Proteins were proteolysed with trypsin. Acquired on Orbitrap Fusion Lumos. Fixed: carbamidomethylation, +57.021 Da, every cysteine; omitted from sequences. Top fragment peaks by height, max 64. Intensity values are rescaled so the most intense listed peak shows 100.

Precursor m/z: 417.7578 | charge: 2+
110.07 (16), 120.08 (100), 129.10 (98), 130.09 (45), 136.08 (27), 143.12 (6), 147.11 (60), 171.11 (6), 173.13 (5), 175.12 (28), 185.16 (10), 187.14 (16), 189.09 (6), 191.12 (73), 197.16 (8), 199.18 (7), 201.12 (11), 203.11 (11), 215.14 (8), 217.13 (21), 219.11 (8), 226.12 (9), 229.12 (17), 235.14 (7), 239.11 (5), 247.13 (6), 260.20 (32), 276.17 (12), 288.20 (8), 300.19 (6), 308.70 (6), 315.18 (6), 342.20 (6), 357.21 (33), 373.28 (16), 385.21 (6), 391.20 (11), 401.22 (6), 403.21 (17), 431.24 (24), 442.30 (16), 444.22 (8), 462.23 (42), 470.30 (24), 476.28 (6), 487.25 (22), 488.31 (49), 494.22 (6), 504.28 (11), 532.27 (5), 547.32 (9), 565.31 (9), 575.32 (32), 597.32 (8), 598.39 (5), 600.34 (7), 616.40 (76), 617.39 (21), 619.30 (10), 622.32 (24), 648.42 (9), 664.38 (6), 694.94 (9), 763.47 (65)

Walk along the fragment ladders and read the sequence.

Neutral mass 833.501 Da (precursor m/z 417.7578, 2+).

y ladder, starting at 19.018 for water plus a proton, read from the C-terminus:
y1 147.11: +128.09 = K
y2 260.20: +113.09 = L/I
y3 373.28: +113.08 = L/I
y4 488.31: +115.03 = D
y5 616.40: +128.09 = K
y6 763.47: +147.07 = F
Last y -> MH+ (whole peptide): 71.04 = A

b ladder from the N-terminus, baseline proton = 1.007:
b2 219.11: +218.10 = a gap that could be A + F
b4 462.23: +243.12 = a gap that could be D + K, or G + W, or R + S
b5 575.32: +113.09 = L/I
Between the last b ion and the whole peptide (MH+ - H2O): 241.18 = a gap that could be K + L/I

Match = AFKDIIK, mass (calc.) = 833.501 Da. The steps do not tell L from I, so the letters chosen there are not shown by the ladders.

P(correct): 0.99
Explained peaks: imm(F) = 120.08 | y(1)-H2O = 129.10 | y(1)-NH3 = 130.09 | y(1) = 147.11 | a(2) = 191.12 | int. DI-CO = 201.12 | b(2) = 219.11 | int. DI = 229.12 | y(2) = 260.20 | int. FK = 276.17 | y(5)-NH3(2+) = 300.19 | y(5)(2+) = 308.70 | int. DII = 342.20 | int. KDI = 357.21 | y(3) = 373.28 | int. FKD = 391.20 | b(4)-H2O = 444.22 | b(4) = 462.23 | y(4)-H2O = 470.30 | y(4) = 488.31 | int. FKDI = 504.28 | a(5) = 547.32 | b(5) = 575.32 | y(5)-H2O = 598.39 | y(5) = 616.40 | y(6) = 763.47